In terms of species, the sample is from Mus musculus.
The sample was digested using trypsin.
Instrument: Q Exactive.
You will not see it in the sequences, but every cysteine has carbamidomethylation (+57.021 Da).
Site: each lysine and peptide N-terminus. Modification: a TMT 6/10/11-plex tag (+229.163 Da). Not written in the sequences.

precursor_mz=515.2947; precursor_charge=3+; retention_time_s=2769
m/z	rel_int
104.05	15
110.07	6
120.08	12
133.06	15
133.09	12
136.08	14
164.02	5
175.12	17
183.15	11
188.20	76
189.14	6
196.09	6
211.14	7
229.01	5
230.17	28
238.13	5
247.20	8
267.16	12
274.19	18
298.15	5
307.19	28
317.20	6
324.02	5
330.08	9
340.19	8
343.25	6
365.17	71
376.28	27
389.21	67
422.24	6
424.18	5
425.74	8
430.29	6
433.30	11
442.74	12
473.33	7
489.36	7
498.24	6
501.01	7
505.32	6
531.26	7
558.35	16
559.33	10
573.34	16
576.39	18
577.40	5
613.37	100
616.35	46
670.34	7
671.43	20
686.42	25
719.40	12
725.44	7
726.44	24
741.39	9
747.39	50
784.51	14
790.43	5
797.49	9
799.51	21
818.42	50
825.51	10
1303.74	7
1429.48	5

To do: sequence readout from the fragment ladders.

Precursor m/z 515.2947, charge 3+, neutral mass 1542.862 Da.

y ladder, read from the C-terminal end, beginning with water plus a proton (19.018):
y1 175.12: +156.10 = R
y2 274.19: +99.07 = V
y ion 613.37: +339.18 = residues left unassigned
y ion 797.49: +184.12 = possibly A + L/I (order not shown)
MH+ - last y ion: 746.38 = residues left unassigned

b ions: N-terminus first, starting mass one proton (1.007):
b1 317.20: +316.19 = S with the terminal +229.16
b2 430.29: +113.09 = L/I
b3 559.33: +129.04 = E
b4 616.35: +57.02 = G
b5 747.39: +131.04 = M
b6 818.42: +71.03 = A

b 818.42 plus y 613.37 differs from the neutral mass plus two protons by 113.09 = L/I

Together the steps give SLEGMAL[339.18]VR, with each open stretch written as its mass. Mass does not tell L from I, so L stands for either.

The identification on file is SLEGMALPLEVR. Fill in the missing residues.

- PLE: calculated 339.179, observed 339.18
The whole peptide comes to 1542.864 Da, against 1542.862 measured.

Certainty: 99%
Peak assignments:
- y1, 175.12
- y2, 274.19
- y5, 613.37
- y5++, 307.19
- y7, 797.49
- b1, 317.20
- b2, 430.29
- b3, 559.33
- b4, 616.35
- b5, 747.39
- b6, 818.42
- a6, 790.43
- int. PLE, 340.19
- immonium M, 104.05
- tag ion, 230.17